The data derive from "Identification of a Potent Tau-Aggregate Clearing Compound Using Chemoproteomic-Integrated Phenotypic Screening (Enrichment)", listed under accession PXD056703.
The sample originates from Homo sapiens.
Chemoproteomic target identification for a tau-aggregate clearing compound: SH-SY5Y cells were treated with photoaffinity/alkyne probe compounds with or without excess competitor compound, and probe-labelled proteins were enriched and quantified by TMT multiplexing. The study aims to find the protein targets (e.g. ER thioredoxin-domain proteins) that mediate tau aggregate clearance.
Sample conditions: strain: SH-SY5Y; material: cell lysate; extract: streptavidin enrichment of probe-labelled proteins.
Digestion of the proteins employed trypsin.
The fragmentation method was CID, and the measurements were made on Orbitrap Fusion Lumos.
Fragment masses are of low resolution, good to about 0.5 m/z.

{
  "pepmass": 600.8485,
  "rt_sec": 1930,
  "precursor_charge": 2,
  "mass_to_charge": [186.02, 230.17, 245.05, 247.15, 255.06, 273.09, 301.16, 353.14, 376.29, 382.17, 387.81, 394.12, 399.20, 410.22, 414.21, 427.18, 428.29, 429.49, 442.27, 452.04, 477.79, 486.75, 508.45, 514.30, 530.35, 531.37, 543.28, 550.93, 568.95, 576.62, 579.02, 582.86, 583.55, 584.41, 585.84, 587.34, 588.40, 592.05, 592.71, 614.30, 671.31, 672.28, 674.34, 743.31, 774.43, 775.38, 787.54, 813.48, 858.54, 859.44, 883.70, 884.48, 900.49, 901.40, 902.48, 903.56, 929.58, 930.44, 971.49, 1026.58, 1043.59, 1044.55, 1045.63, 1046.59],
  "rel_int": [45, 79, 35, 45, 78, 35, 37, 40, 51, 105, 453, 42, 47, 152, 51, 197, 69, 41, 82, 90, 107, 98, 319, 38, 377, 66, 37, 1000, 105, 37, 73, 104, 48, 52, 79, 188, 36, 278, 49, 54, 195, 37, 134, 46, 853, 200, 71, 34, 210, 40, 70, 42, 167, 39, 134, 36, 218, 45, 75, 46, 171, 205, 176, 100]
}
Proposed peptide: [TMT6plex]-ASGTQLAAPR
Probability correct: 0.99
Modified residues: a TMT 6/10/11-plex tag on the N-terminus
Elemental formula: C48[13C]4H90N15[15N]O16
Calculated mass: 1199.6825 Da
Precursor mass error: -0.1 ppm
Intensity explained: 21%
From protein: Embryonal Fyn-associated substrate (EFS, O43281)
Position in protein: 133-142
Organism: Homo sapiens
Observed mass: 1199.682 Da
Order not fixed by the main ion series: G3-Q5
Labelled peaks: 255.06 (y2-NH3+), 273.09 (a1+), 301.16 (b1+), 414.21 (y4+), 427.18 (b3-H2O+), 428.29 (b3-H2O+ isotope), 592.05 (prec-H2O++), 674.34 (b5+), 787.54 (b6+), 813.48 (y8+), 858.54 (b7+), 859.44 (b7+ isotope), 900.49 (y9+), 901.40 (y9+ isotope), 929.58 (b8+), 930.44 (b8+ isotope), 1026.58 (b9+)